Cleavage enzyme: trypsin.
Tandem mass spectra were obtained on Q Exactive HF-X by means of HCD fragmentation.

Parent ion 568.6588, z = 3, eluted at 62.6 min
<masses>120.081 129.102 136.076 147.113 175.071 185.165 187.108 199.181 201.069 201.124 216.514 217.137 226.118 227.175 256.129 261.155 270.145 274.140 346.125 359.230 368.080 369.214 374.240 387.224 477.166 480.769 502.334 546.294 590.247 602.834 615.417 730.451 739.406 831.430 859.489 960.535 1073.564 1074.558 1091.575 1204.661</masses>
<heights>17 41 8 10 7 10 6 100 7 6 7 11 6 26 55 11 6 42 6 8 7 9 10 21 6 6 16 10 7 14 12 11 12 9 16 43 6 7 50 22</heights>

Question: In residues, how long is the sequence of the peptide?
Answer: A total of 15 residues.

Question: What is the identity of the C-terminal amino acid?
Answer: Lysine, symbol K.

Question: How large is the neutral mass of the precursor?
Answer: 1702.955 Da, calculated as (m/z − 1.00728) × 3.

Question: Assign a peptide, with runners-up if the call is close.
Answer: IISSVIMTEDIKLNK
Confidence in the match: almost certain, 99%

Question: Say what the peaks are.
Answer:
129.102: y1-18
147.113: y1
175.071: internal-SS
187.108: internal-SV
199.181: a2
201.124: internal-IS
227.175: b2
256.129: internal-SSV-18
261.155: y2
274.140: internal-SSV
346.125: internal-TED
374.240: y3
387.224: internal-ISSV
477.166: internal-MTED
480.769: y8^2+
502.334: y4
546.294: y9^2+
602.834: y10^2+
615.417: y5
730.451: y6
739.406: y13^2+
859.489: y7
960.535: y8
1073.564: y9-18
1074.558: y9-17
1091.575: y9
1204.661: y10

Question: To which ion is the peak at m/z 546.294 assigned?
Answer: m/z 546.294 corresponds to y9^2+, i.e. the last 9 residues (MTEDIKLNK), charge 2+.

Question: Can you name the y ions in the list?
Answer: y1, y2, y3, y4, y5, y6, y7, y8, y9, y10 and y13.

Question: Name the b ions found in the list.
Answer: b2.